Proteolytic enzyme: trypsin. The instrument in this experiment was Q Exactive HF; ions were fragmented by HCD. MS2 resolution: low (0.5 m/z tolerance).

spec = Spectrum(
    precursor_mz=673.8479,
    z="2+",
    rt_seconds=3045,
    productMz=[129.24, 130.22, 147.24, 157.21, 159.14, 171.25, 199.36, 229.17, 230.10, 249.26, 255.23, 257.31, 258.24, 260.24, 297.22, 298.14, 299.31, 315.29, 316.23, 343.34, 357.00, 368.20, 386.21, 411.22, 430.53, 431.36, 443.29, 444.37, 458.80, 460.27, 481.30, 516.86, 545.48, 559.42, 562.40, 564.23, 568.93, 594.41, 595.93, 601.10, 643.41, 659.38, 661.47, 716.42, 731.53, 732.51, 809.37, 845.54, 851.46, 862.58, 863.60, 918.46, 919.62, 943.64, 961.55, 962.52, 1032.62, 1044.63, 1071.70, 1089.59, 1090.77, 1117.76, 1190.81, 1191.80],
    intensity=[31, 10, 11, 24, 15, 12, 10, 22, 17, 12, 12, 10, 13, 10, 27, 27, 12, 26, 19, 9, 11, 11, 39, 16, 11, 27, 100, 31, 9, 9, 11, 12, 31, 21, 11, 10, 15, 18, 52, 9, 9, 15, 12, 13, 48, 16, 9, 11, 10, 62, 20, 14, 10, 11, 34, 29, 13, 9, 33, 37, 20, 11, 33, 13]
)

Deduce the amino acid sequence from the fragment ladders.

The precursor is at m/z 673.8479, its charge is 2+, and its neutral mass is 1345.681 Da.

y ions in order from the C-terminus, measured from water plus a proton (19.018):
y1 147.24: +128.22 = K/Q
y2 260.24: +113.00 = L/I
y4 431.36: +171.12 = a gap consistent with G + N
y5 594.41: +163.05 = Y
y6 731.53: +137.12 = H
y7 862.58: +131.05 = M
y8 961.55: +98.97 = V
y9 1032.62: +71.07 = A
y10 1089.59: +56.97 = G
y11 1190.81: +101.22 = T
Last y -> MH+ (whole peptide): 155.88 = a gap consistent with R, or G + V

Start at 1.007 (a proton) and follow the b series from the N-terminus:
b(n) 157.21: +156.20 = a gap consistent with R, or G + V
b(n) 258.24: +101.03 = T
b(n) 315.29: +57.05 = G
b(n) 386.21: +70.92 = A

Together the steps give [156.20 Da]TGAVMHY[171.12 Da]L(K/Q), with each open stretch written as its mass. L stands for leucine or isoleucine, which have the same mass.

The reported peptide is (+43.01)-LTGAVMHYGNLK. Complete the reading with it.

156.20 = (+43.01)-L (calculated 156.090)
171.12 = GN (calculated 171.064)
Whole peptide: calculated 1345.681 Da, measured 1345.681.

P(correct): 85%
Fragment ions: {"y_1": 147.24, "y_2": 260.24, "y_4": 431.36, "y_5": 594.41, "y_6": 731.53, "y_7": 862.58, "y_8": 961.55, "y_8^2": 481.30, "y_9": 1032.62, "y_9^2": 516.86, "y_10": 1089.59, "y_10^2": 545.48, "y_11": 1190.81, "y_11^2": 595.93, "b_1": 157.21, "b_2": 258.24, "b_3": 315.29, "b_4": 386.21, "y_7-NH3": 845.54, "b_3-H2O": 297.22, "b_4-H2O": 368.20, "a_1": 129.24, "y_6 M+1": 732.51, "y_7 M+1": 863.60, "y_10 M+1": 1090.77, "y_11 M+1": 1191.80}